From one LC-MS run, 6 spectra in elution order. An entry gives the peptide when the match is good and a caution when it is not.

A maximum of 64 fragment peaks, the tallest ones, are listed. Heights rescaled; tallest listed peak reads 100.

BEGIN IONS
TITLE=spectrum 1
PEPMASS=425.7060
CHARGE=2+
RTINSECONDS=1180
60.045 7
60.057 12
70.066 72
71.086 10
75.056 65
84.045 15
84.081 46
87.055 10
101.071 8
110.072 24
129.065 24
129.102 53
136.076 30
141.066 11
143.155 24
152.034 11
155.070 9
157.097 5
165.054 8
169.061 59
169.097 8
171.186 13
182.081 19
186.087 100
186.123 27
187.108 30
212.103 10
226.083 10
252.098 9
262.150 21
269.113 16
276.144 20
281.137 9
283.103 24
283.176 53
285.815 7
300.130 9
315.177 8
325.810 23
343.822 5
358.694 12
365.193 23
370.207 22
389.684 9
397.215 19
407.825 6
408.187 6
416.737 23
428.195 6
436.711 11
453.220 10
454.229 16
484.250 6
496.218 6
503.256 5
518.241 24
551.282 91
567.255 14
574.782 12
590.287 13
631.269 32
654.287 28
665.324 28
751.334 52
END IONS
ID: GQNPGKSY (very likely)
Formula: C36H55N11O13
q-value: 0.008
Matched peaks:
  186.087 b2
  551.282 y5
  70.066 imm P
  169.061 b2-NH3
  283.176 internal PGK
  84.081 imm K-NH3
  136.076 imm Y
  665.324 y6
  283.103 b3-NH3
  370.207 internal PGKS
  276.144 y5(2+)
  182.081 y1
  454.229 y4
  269.113 y2
  84.045 imm Q-NH3
  87.055 imm N
  300.130 b3
  101.071 imm Q
  60.045 imm S

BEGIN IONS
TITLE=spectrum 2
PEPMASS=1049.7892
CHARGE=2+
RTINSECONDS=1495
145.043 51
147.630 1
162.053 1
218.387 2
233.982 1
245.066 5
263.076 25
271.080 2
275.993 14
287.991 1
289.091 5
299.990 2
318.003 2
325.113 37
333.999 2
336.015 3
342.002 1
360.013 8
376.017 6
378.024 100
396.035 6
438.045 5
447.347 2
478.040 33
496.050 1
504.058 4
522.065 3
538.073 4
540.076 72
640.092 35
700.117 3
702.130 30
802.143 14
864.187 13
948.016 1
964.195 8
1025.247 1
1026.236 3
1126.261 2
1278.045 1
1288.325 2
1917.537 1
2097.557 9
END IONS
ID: unassigned

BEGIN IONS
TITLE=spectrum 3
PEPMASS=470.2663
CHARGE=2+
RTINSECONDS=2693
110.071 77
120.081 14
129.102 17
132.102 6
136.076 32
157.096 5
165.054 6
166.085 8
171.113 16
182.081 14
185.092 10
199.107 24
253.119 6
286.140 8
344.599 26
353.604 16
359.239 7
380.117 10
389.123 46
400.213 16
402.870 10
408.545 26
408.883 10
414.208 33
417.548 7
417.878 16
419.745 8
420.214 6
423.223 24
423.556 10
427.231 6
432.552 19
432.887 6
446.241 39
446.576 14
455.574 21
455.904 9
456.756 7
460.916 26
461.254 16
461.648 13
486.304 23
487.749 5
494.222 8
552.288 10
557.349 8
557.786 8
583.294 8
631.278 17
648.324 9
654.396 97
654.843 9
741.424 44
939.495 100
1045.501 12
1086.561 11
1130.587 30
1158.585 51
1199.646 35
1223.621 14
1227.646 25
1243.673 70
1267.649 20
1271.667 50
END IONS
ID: TPSPAPRTL (near certain)
Formula: C41H70N12O13
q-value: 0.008
Matched peaks:
  654.396 y6
  741.424 y7
  199.107 b2
  486.304 y4
  461.254 precursor-H2O(2+)
  171.113 a2
  286.140 b3
  557.349 y5
  419.745 y8(2+)
  132.102 y1

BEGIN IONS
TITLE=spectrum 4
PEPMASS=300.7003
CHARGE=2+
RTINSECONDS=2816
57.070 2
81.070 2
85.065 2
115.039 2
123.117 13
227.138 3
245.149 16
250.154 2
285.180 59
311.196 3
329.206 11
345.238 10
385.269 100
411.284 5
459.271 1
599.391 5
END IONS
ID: unassigned

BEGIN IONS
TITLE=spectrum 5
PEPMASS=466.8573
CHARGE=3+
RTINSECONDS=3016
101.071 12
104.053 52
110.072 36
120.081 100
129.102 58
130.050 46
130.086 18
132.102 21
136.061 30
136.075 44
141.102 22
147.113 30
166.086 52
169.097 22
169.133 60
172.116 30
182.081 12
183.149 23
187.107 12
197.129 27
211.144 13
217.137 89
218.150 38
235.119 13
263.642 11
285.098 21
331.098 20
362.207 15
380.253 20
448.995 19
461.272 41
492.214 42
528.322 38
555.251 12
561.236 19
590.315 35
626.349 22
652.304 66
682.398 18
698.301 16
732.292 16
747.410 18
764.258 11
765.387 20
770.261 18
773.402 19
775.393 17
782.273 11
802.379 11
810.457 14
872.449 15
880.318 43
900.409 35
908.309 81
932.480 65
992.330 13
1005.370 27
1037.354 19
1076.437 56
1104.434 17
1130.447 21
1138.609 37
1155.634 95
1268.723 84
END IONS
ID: unknown

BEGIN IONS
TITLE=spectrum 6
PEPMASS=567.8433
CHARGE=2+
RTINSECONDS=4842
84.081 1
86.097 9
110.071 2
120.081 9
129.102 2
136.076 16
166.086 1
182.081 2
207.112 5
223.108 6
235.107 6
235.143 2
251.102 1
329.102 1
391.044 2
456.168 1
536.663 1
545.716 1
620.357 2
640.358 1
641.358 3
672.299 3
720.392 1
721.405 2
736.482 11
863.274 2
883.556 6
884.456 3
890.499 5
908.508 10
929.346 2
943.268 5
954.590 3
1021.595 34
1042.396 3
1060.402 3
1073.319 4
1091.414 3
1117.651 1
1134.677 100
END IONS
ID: YAFPRVRII (toss-up)
Matched peaks:
  1134.677 precursor
  136.076 imm Y
  736.482 y6-NH3
  120.081 imm F
  86.097 imm L/I
  883.556 y7-NH3
  235.107 b2
  890.499 b7
  207.112 a2
  954.590 y8-NH3

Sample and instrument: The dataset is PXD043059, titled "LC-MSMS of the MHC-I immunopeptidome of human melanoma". The origin of the sample is Homo sapiens. Sample details: extract: MHC class I immunoprecipitated peptides. The spectra come from peptides that were not subjected to protease digestion. The instrument used was orbitrap.